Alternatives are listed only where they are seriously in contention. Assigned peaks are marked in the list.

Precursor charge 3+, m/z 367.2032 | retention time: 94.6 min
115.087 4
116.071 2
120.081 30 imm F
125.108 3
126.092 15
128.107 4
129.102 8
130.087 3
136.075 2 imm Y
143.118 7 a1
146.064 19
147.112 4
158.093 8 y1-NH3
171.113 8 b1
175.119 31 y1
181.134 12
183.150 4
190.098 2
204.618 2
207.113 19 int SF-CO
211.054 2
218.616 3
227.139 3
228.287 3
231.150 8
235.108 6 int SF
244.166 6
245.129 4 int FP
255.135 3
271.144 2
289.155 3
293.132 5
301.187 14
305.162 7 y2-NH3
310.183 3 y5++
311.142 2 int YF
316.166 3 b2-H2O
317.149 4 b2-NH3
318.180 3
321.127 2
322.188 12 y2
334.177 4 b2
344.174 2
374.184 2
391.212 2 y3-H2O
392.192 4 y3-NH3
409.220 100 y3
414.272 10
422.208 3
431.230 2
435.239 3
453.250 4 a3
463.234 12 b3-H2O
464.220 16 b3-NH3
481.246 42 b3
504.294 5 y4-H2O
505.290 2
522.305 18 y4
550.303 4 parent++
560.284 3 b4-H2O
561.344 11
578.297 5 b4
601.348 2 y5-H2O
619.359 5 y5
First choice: [Acetyl]-KYFPLSFR
Probability: 0.90
Formula: C55H78N12O12 | Precursor mass error: +1.4 ppm | Neutral mass: 1098.588 Da

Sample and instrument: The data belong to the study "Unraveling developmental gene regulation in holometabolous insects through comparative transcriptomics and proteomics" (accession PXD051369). The biological material was derived from Bombyx mori. The protease here was trypsin. Spectra were recorded on Orbitrap Exploris 480 using HCD fragmentation.